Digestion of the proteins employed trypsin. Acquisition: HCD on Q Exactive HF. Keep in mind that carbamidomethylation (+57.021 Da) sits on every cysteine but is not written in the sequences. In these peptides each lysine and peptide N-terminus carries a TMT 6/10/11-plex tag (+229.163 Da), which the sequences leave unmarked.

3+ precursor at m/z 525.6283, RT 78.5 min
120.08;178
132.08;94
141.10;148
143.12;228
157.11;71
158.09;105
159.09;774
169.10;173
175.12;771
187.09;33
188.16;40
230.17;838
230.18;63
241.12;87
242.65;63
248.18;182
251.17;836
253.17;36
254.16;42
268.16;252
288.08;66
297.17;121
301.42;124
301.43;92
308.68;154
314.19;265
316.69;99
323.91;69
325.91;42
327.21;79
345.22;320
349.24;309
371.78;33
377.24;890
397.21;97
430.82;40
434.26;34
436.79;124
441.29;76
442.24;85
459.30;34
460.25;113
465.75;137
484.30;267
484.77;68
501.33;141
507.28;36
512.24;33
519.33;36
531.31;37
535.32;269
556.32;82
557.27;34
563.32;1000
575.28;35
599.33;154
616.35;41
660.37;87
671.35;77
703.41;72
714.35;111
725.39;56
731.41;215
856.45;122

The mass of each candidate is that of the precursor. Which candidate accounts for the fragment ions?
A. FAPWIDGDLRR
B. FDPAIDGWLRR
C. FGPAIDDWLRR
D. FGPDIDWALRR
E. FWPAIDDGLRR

Choice E, FWPAIDDGLRR. Series b and y, matched ions: 5 for A, 2 for B, 4 for C, 4 for D and 9 for E.

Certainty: very high
Ions assigned: 120.08 immonium F; 141.10 PA-CO internal; 157.11 y_1-H2O; 158.09 y_1-NH3; 159.09 immonium W; 169.10 PA internal; 175.12 y_1; 230.17 tag ion; 242.65 y_4-NH3^2+; 251.17 y_4^2+; 288.08 DDG internal; 308.68 y_5^2+; 314.19 y_2-NH3; 327.21 GLR internal; 349.24 a_1; 377.24 b_1; 397.21 PAID internal; 442.24 DGLR internal; 484.30 y_4-NH3; 501.33 y_4; 512.24 PAIDD internal; 535.32 a_2; 563.32 b_2; 599.33 y_5-NH3; 616.35 y_5; 660.37 b_3; 703.41 a_4; 714.35 y_6-NH3; 731.41 b_4